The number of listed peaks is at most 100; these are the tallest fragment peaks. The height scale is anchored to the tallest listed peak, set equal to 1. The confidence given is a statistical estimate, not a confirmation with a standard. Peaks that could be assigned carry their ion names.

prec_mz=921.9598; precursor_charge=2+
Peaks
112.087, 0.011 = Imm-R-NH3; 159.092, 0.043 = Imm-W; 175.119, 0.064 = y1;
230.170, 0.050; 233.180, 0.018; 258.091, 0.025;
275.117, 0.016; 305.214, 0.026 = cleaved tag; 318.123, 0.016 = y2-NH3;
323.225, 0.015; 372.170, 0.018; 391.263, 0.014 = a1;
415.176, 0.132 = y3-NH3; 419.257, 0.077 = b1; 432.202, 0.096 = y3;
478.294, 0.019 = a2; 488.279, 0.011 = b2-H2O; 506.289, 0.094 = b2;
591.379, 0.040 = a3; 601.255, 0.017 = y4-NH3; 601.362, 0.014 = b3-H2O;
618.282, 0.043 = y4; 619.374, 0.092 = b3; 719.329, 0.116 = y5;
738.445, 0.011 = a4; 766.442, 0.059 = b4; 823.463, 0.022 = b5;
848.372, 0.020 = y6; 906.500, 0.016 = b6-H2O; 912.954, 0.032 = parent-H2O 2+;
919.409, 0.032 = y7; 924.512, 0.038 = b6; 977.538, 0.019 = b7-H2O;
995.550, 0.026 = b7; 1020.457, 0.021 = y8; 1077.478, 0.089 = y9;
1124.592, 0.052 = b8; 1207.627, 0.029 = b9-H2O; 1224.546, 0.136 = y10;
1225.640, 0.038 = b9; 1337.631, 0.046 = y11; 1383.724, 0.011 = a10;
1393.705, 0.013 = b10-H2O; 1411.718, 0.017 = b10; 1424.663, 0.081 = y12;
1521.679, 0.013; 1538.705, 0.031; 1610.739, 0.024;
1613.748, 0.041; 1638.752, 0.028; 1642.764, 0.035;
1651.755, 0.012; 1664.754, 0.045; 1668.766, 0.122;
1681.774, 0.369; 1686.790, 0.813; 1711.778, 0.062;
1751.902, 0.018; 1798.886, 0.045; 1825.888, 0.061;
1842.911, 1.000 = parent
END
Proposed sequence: (tmtpro)-NSIFGTAETWPC(cam)R
Confidence in the match: high
Theoretical neutral mass: 1841.9055 Da
Precursor error: -0.3 ppm
Protein match: Heme-binding protein 1 (HEBP1, A0A9F2KVR3)
Residues: 7-19
Organism: Python bivittatus
Residues whose order the peaks leave open: P11-C12

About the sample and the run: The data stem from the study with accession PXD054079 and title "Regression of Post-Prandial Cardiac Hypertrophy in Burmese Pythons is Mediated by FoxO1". Species sampled: Python bivittatus. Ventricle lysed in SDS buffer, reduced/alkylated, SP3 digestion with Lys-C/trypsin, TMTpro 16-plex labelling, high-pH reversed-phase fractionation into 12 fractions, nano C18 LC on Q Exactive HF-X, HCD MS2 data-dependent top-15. Recorded for this sample: material: heart ventricle tissue; mixed: pooled feeding timepoints (TMT multiplex). The protease here was trypsin. The experiment used Q Exactive HF-X as its mass spectrometer. These are deconvoluted peaks, so an ion of higher charge, the precursor included, can appear at its 1+ m/z.